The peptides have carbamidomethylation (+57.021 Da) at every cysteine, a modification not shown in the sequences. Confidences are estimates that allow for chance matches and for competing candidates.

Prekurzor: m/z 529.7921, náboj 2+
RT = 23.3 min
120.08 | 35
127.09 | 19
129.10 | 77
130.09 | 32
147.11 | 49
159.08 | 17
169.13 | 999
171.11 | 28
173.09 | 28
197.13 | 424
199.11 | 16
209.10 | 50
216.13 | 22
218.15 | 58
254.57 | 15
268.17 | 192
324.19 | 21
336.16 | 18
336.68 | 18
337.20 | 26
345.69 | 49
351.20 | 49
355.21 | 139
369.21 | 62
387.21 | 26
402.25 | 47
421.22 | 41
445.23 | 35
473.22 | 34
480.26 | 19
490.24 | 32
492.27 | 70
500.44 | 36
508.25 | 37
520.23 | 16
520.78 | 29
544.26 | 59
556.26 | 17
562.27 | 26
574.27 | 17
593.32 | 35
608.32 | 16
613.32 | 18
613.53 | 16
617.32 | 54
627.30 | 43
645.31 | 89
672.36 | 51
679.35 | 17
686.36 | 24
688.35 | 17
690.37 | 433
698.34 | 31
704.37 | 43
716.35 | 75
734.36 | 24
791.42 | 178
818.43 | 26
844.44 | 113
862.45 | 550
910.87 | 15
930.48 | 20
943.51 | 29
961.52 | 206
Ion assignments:
- 147.11: y1
- 218.15: y2
- 355.21: y3
- 492.27: y4
- 593.32: y5
- 690.37: y6
- 345.69: y6++
- 791.42: y7
- 862.45: y8
- 961.52: y9
- 197.13: b2
- 268.17: b3
- 369.21: b4
- 704.37: b7
- 421.22: b8++
- 129.10: y1-H2O
- 130.09: y1-NH3
- 337.20: y3-H2O
- 672.36: y6-H2O
- 336.68: y6-H2O++
- 387.21: y7-H2O++
- 844.44: y8-H2O
- 943.51: y9-H2O
- 351.20: b4-H2O
- 686.36: b7-H2O
- 169.13: a2
- 520.78: precursor-H2O++
- 171.11: int(VA)
- 173.09: int(AT)
- 199.11: int(TP)
- 209.10: int(HA)
- 336.16: int(PTH)
- 473.22: int(PTHH)
- 544.26: int(PTHHA)
Peptide matches:
#1 PVATPTHHAK | 0.99
Calculated monoisotopic mass: 1057.5669 Da
Precursor mass error: +2.6 ppm
Matched intensity: 83%
Bonds covered: 9 of 9
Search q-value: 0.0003
Measured neutral mass: 1057.570 Da
Cleavage: one end was not made by the enzyme
Order taken from the database: none

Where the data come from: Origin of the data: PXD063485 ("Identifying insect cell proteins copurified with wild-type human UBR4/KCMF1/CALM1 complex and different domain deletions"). The sample was prepared from Trichoplusia ni. Proteolysis: trypsin. For these measurements the instrument was Orbitrap Exploris 480 and fragmentation was done by HCD.